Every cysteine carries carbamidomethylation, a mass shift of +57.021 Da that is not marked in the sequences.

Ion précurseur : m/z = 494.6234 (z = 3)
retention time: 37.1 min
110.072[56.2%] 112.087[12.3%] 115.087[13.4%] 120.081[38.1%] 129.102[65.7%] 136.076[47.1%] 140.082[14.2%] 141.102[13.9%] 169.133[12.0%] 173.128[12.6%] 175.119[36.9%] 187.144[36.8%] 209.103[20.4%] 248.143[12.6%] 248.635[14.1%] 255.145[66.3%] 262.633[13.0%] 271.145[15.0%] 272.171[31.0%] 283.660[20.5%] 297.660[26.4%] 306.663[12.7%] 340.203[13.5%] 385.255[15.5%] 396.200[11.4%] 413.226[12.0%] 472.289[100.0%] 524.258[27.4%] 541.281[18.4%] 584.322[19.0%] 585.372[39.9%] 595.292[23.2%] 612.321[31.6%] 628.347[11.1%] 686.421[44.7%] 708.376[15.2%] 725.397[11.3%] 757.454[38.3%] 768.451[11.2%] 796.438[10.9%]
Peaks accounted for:
175.119 → y1
272.171 → y2
385.255 → y3
472.289 → y4
585.372 → y5
686.421 → y6
757.454 → y7
413.226 → b3
541.281 → b4
271.145 → b4++
612.321 → b5
306.663 → b5++
725.397 → b6
796.438 → b7
255.145 → y2-NH3
396.200 → b3-NH3
524.258 → b4-NH3
262.633 → b4-NH3++
595.292 → b5-NH3
297.660 → b5-H2O++
708.376 → b6-NH3
584.322 → a5
768.451 → a7
112.087 → imm R-NH3
ID: QQRQALATISLPR
Probability correct: 99%
Modifications: none; Elemental formula: C63H112N22O19; Error: +0.6 ppm; Cleavages seen: 10 of 12; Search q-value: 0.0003

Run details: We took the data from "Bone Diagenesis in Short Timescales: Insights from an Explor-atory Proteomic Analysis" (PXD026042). Taxon: Rattus rattus. Protease: trypsin. These spectra were measured on Q Exactive HF.